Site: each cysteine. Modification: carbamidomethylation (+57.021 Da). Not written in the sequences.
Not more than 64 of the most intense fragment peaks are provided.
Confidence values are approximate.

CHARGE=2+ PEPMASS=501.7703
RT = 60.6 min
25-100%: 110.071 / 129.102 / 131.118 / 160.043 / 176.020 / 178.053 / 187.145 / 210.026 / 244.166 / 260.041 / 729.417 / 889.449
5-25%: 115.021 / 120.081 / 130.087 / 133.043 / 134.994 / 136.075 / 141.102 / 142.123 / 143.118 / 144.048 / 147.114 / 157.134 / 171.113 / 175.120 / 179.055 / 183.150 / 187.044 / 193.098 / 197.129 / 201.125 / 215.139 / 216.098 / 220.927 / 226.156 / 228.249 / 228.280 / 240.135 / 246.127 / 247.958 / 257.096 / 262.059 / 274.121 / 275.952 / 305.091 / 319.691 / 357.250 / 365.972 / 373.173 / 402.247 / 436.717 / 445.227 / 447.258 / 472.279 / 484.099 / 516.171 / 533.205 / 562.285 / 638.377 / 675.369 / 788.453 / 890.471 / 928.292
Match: LCGSIDLPK - almost certain
Matched intensity: 32%; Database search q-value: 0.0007; Observed mass: 1001.526 Da; Stretches of unproven order: G3-I5
Interpreted peaks:
y1-H2O 129.102
y1-NH3 130.087
imm C(cam) 133.043
y1 147.114
y2-H2O 226.156
y2 244.166
a2 246.127
b2 274.121
int CGS 305.091
y3 357.250
int GSID 373.173
y8-NH3++ 436.717
y8++ 445.227
y4 472.279
y7 729.417
y8 889.449

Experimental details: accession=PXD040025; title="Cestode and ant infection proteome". The biological source of the sample is Temnothorax nylanderi. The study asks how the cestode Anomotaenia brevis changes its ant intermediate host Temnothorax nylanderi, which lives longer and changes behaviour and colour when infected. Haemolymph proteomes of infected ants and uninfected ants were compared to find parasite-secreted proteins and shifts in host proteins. The digesting enzyme was trypsin. Peptides were fragmented with HCD and the spectra were recorded on Q Exactive HF.